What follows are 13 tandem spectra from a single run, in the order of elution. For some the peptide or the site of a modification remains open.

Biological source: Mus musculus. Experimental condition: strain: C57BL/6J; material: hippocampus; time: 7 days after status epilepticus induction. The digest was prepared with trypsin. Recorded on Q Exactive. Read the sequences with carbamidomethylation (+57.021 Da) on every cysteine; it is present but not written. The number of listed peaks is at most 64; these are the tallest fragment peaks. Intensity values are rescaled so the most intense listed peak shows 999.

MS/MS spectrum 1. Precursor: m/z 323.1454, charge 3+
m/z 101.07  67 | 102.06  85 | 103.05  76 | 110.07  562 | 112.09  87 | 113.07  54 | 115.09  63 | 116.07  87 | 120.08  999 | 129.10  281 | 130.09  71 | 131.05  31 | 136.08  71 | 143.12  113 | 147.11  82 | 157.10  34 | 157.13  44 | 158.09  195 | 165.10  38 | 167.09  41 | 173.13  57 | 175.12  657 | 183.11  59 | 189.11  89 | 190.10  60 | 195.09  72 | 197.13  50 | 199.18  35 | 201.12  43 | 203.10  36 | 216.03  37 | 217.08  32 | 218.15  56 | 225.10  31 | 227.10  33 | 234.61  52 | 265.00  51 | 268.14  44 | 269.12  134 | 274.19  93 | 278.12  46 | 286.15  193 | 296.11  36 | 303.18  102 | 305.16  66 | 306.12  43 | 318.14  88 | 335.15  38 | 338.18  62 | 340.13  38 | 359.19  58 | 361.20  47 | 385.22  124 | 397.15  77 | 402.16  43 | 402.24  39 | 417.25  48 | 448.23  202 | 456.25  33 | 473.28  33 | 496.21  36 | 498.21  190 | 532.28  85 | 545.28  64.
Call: FQGHCYR
Confidence: very likely
Also possible: none
PTMs: only the fixed ones
Formula: C42H58N14O11S
Bonds covered: 4 of 6
Fragment annotation: 101.07 is imm Q, 110.07 is imm H, 112.09 is imm R-NH3, 120.08 is imm F, 136.08 is imm Y, 158.09 is y(1)-NH3, 167.09 is int(GH-CO), 175.12 is y(1), 195.09 is int(GH), 227.10 is b(4)-NH3^2, 305.16 is a(3), 318.14 is y(4)^2, 338.18 is y(2), 402.16 is y(6)-NH3^2, 498.21 is y(3)

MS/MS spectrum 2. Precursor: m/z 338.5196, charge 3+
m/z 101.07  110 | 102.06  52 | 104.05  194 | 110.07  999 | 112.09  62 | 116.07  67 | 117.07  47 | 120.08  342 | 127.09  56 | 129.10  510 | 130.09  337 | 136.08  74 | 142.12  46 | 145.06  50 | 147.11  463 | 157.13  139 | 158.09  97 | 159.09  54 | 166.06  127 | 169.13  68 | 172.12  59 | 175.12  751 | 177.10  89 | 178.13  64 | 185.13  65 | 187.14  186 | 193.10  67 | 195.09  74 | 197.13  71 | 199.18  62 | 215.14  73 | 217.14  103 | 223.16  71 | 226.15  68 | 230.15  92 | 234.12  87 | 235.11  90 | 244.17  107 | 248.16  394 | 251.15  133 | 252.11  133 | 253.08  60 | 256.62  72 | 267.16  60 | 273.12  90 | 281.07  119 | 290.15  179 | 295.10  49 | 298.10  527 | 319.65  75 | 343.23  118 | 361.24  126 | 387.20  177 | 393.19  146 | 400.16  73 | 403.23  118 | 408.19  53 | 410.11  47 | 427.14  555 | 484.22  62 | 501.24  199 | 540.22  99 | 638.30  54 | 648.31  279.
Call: CHELIITK
Confidence: near certain
Also possible: none
PTMs: only the fixed ones
Formula: C44H76N12O13S
Bonds covered: 6 of 7
Fragment annotation: 102.06 is imm E, 110.07 is imm H, 116.07 is y(2)-NH3^2, 129.10 is y(1)-H2O, 130.09 is y(1)-NH3, 147.11 is y(1), 230.15 is y(2)-H2O, 248.16 is y(2), 298.10 is b(2), 343.23 is y(3)-H2O, 361.24 is y(3), 427.14 is b(3), 540.22 is b(4)

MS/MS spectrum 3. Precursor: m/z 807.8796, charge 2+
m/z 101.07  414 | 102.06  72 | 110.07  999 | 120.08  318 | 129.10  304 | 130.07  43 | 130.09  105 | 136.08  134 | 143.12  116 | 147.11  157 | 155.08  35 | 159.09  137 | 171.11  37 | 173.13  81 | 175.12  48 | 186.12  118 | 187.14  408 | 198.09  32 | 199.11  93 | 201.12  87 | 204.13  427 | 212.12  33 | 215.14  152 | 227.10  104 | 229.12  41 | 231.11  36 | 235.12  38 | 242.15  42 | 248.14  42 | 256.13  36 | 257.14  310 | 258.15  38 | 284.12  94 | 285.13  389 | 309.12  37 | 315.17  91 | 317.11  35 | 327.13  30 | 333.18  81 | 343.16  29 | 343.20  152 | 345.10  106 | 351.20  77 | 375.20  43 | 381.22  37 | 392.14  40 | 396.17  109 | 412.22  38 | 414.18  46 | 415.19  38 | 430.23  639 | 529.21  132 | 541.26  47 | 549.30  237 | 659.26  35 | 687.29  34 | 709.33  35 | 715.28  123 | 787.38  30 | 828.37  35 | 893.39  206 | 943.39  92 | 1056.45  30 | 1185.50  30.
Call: HFEDWIDLEPEGK
Confidence: very likely
Also possible: none
PTMs: none
Formula: C74H103N17O24
Bonds covered: 10 of 12
Fragment annotation: 102.06 is imm E, 110.07 is imm H, 120.08 is imm F, 129.10 is y(1)-H2O, 130.09 is y(1)-NH3, 147.11 is y(1), 159.09 is imm W, 186.12 is y(2)-H2O, 199.11 is int(EP-CO), 201.12 is int(ID-CO), 204.13 is y(2), 227.10 is int(EP), 229.12 is int(ID), 257.14 is a(2), 284.12 is int(PEG), 285.13 is b(2), 315.17 is y(3)-H2O, 333.18 is y(3), 392.14 is int(FED), 396.17 is b(3)-H2O, 412.22 is y(4)-H2O, 414.18 is b(3), 430.23 is y(4), 529.21 is b(4), 541.26 is y(5)-H2O, 687.29 is a(5), 715.28 is b(5), 787.38 is y(7), 828.37 is b(6), 943.39 is b(7)

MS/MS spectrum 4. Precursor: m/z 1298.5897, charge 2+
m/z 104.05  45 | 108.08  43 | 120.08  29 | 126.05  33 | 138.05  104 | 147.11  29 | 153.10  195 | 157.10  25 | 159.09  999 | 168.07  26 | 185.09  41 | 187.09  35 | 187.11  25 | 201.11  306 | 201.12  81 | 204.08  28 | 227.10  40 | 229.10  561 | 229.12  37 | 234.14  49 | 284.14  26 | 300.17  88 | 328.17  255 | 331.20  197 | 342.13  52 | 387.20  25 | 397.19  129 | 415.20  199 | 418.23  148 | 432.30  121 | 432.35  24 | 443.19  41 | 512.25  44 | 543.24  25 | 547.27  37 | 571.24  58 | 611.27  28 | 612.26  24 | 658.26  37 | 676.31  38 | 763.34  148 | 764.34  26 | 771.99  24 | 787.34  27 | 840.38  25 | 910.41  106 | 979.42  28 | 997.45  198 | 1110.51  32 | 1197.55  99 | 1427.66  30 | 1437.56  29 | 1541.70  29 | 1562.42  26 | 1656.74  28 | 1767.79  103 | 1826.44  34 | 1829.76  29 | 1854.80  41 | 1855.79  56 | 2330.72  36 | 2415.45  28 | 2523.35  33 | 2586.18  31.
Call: DLWPMVSPEDTQSLSFSEESPSK
Confidence: near certain
Also possible: none
PTMs: none
Formula: C113H170N26O42S
Bonds covered: 17 of 22
Fragment annotation: 104.05 is imm M, 120.08 is imm F, 147.11 is y(1), 157.10 is int(SP-CO), 159.09 is imm W, 185.09 is int(SP), 187.11 is int(VS), 201.11 is int(PM-CO), 201.12 is a(2), 227.10 is int(PE), 229.10 is int(PM), 229.12 is b(2), 234.14 is y(2), 284.14 is int(WP), 300.17 is int(LW), 328.17 is int(PMV), 331.20 is y(3), 342.13 is int(PED), 387.20 is a(3), 397.19 is b(3)-H2O, 415.20 is b(3), 418.23 is y(4), 512.25 is b(4), 547.27 is y(5), 571.24 is int(PEDTQ), 658.26 is int(PEDTQS), 676.31 is y(6), 763.34 is y(7), 910.41 is y(8), 979.42 is y(9)-H2O, 997.45 is y(9), 1110.51 is y(10), 1197.55 is y(11), 1541.70 is y(14), 1767.79 is y(16), 1854.80 is y(17), 1855.79 is y(17) M+1

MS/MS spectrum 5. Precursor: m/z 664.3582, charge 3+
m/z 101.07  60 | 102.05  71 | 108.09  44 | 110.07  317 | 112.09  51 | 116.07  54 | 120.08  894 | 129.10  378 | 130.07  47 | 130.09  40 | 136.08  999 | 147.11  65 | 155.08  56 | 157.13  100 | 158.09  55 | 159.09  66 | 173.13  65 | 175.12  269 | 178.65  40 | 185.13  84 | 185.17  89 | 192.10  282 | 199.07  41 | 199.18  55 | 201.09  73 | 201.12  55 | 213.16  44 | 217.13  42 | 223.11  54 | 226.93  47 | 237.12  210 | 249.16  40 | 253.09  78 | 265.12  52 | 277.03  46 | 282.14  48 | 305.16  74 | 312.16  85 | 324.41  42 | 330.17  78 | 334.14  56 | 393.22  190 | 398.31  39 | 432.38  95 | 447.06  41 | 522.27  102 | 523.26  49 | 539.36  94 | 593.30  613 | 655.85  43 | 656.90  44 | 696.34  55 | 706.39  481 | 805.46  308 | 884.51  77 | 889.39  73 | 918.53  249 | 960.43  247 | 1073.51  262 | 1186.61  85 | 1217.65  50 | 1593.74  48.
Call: YTSALTHDAILVIAEAFR
Confidence: near certain
Also possible: none
PTMs: none
Formula: C91H143N23O27
Bonds covered: 9 of 17
Fragment annotation: 102.05 is imm E, 110.07 is imm H, 112.09 is imm R-NH3, 120.08 is imm F, 136.08 is imm Y, 157.13 is int(AL-CO), 158.09 is y(1)-NH3, 175.12 is y(1), 185.13 is int(AL), 185.17 is int(LV-CO), 201.09 is int(AE), 213.16 is int(LV), 237.12 is a(2), 253.09 is int(HD), 265.12 is b(2), 305.16 is y(2)-NH3, 334.14 is b(3)-H2O, 393.22 is y(3), 522.27 is y(4), 593.30 is y(5), 706.39 is y(6), 805.46 is y(7), 918.53 is y(8), 960.43 is b(9), 1073.51 is b(10), 1186.61 is b(11)

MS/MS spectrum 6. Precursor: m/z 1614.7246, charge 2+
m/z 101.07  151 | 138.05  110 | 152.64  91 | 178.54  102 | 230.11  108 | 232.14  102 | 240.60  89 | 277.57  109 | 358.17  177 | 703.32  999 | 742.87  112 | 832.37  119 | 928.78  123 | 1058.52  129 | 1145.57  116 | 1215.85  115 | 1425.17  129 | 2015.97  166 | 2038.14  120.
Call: TQQFFDEMADPDLLEESSSLLEPNEMGR
Confidence: very likely
Also possible: none
PTMs: none
Formula: C137H210N34O52S2
Bonds covered: 8 of 27
Fragment annotation: 101.07 is imm Q, 230.11 is b(2), 232.14 is y(2), 358.17 is b(3), 703.32 is y(6), 832.37 is y(7), 1058.52 is y(9), 1145.57 is y(10), 2015.97 is y(18)

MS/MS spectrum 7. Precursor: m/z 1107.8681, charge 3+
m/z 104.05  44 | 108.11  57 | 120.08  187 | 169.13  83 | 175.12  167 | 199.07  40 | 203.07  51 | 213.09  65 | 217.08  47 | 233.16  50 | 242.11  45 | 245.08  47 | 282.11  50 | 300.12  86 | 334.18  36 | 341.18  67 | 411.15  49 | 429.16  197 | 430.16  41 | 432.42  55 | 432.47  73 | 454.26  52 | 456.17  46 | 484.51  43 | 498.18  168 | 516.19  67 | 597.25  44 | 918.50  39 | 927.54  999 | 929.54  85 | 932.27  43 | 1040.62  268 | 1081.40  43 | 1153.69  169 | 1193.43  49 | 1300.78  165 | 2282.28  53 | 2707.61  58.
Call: QTSSSEESDEMPVPDSESVFIIPGSVLLWR
Confidence: toss-up
Also possible: none
Fragment annotation: 104.05 is imm M, 120.08 is imm F, 175.12 is y(1), 199.07 is int(SE-H2O), 203.07 is int(SD), 213.09 is b(2)-NH3, 217.08 is int(SE), 242.11 is int(PGS), 245.08 is int(DE), 300.12 is b(3)-NH3, 334.18 is int(SVF), 341.18 is int(PGSV), 429.16 is int(PDSE), 454.26 is int(PGSVL), 516.19 is int(PDSES), 927.54 is y(8), 1040.62 is y(9), 1153.69 is y(10), 1193.43 is b(11)-H2O, 1300.78 is y(11)

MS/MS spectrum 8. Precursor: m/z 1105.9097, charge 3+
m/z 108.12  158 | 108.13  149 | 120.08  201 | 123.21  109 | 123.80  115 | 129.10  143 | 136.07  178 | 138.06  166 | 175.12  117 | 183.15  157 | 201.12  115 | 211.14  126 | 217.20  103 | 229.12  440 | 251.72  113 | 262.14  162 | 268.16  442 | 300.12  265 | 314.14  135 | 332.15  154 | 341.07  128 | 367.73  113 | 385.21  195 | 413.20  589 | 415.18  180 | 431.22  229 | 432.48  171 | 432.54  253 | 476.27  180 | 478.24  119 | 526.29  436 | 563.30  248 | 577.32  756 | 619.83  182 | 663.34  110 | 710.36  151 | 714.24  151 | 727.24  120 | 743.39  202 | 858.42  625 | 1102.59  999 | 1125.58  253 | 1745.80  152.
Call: GHHVAQLDPLGILDADLDSFVPSDLITTIDK
Confidence: very likely
Also possible: none
PTMs: none
Formula: C148H235N37O49
Bonds covered: 11 of 30
Fragment annotation: 120.08 is imm F, 129.10 is y(1)-H2O, 183.15 is int(PL-CO), 201.12 is int(LD-CO), 211.14 is int(PL), 229.12 is int(LD), 262.14 is y(2), 268.16 is int(PLG), 300.12 is int(PSD), 314.14 is b(3)-H2O, 332.15 is b(3), 413.20 is b(4)-H2O, 415.18 is int(LDAD), 431.22 is b(4), 476.27 is y(4), 478.24 is b(9)^2, 526.29 is int(PSDLI), 563.30 is b(11)^2, 577.32 is y(5), 619.83 is b(12)^2, 743.39 is b(7), 858.42 is b(8), 1102.59 is y(10), 1125.58 is b(11)

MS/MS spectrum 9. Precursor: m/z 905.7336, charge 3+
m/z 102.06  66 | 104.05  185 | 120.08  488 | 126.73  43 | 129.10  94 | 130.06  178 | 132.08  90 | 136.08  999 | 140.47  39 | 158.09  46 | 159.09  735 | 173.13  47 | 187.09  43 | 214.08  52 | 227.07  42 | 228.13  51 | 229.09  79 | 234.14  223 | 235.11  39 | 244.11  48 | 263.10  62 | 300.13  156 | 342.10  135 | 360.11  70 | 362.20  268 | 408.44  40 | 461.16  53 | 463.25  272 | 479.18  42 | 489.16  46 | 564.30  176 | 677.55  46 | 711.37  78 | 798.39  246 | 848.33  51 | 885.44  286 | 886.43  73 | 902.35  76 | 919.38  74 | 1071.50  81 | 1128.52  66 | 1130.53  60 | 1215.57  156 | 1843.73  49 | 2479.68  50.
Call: EDDFLNNAMSSLYSGWSSFTTGASK
Confidence: near certain
Also possible: none
PTMs: none
Formula: C118H171N29O43S
Bonds covered: 13 of 24
Fragment annotation: 102.06 is a(1), 104.05 is imm M, 120.08 is imm F, 129.10 is y(1)-H2O, 136.08 is imm Y, 159.09 is imm W, 227.07 is b(2)-H2O, 228.13 is int(LN), 229.09 is int(NN), 234.14 is y(2), 235.11 is int(SF), 244.11 is int(GW), 263.10 is int(DF), 300.13 is int(NNA), 342.10 is b(3)-H2O, 360.11 is b(3), 362.20 is y(4), 463.25 is y(5), 489.16 is b(4)-H2O, 564.30 is y(6), 711.37 is y(7), 798.39 is y(8), 848.33 is b(7), 885.44 is y(9), 902.35 is b(8)-NH3, 919.38 is b(8), 1071.50 is y(10), 1128.52 is y(11), 1215.57 is y(12)

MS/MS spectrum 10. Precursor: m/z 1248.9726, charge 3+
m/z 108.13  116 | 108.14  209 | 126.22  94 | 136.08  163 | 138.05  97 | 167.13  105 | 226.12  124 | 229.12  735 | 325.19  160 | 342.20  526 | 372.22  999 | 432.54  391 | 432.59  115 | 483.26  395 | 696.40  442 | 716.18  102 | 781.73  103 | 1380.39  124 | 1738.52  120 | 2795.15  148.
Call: VELLPALTDNYMYLIIDEDTQEAAIVDPVQPQK
Confidence: toss-up
Also possible: none
Fragment annotation: 136.08 is imm Y, 226.12 is int(QP), 229.12 is b(2), 325.19 is int(PVQ), 342.20 is b(3), 372.22 is y(3), 483.26 is y(4)-NH3, 696.40 is y(6)

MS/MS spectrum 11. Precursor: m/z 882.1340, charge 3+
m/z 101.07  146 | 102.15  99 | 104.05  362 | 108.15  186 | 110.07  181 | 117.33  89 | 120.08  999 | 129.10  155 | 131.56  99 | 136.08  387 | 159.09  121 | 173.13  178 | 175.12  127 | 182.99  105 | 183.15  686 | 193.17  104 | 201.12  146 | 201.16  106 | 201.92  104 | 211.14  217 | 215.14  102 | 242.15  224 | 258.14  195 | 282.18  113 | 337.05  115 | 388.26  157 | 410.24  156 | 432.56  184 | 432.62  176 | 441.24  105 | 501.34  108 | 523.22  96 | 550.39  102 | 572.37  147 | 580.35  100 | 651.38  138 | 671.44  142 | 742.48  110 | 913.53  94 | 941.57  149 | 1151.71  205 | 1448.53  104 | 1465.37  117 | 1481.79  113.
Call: SLGNEQWEFTLGMPLAQAVAILQK
Confidence: very likely
Also possible: none
PTMs: none
Formula: C120H190N30O35S
Bonds covered: 9 of 23
Fragment annotation: 101.07 is imm Q, 104.05 is imm M, 120.08 is imm F, 129.10 is y(1)-H2O, 159.09 is imm W, 173.13 is a(2), 201.12 is b(2), 242.15 is int(AVA), 258.14 is b(3), 388.26 is y(3), 410.24 is int(PLAQ), 501.34 is y(4), 572.37 is y(5), 671.44 is y(6), 742.48 is y(7), 941.57 is y(9), 1151.71 is y(11)

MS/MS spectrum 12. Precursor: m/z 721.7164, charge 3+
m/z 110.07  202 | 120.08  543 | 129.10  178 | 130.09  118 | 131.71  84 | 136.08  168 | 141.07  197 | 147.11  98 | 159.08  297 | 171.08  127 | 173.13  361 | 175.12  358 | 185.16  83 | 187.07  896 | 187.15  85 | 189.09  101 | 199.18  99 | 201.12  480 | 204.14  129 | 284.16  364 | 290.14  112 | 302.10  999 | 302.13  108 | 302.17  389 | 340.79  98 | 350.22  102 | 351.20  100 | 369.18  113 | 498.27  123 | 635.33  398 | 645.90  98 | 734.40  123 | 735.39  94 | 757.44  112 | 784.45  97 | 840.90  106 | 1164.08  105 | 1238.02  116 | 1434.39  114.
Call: ADDITSLVADTTLLVHFFGK
Confidence: very likely
Also possible: none
PTMs: none
Formula: C99H155N23O31
Bonds covered: 8 of 19
Fragment annotation: 110.07 is imm H, 120.08 is imm F, 129.10 is y(1)-H2O, 130.09 is y(1)-NH3, 147.11 is y(1), 159.08 is a(2), 171.08 is int(TS-H2O), 173.13 is int(SL-CO), 187.07 is b(2), 189.09 is int(TS), 201.12 is int(SL), 204.14 is y(2), 284.16 is int(ITS-H2O), 302.10 is b(3), 302.17 is int(ITS), 350.22 is int(LVH), 351.20 is y(3), 498.27 is y(4), 635.33 is y(5), 734.40 is y(6)

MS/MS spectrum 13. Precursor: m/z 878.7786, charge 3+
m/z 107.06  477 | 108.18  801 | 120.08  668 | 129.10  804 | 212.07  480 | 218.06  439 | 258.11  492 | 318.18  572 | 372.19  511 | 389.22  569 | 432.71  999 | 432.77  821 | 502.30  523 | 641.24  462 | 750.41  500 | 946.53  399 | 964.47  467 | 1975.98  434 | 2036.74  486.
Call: NNSNGLEIGCVVDAASGLLTFIANGK
Confidence: toss-up
Also possible: none
Fragment annotation: 120.08 is imm F, 129.10 is y(1)-H2O, 212.07 is b(2)-NH3, 258.11 is int(DAA), 318.18 is y(3), 372.19 is y(4)-NH3, 389.22 is y(4), 502.30 is y(5), 750.41 is y(7)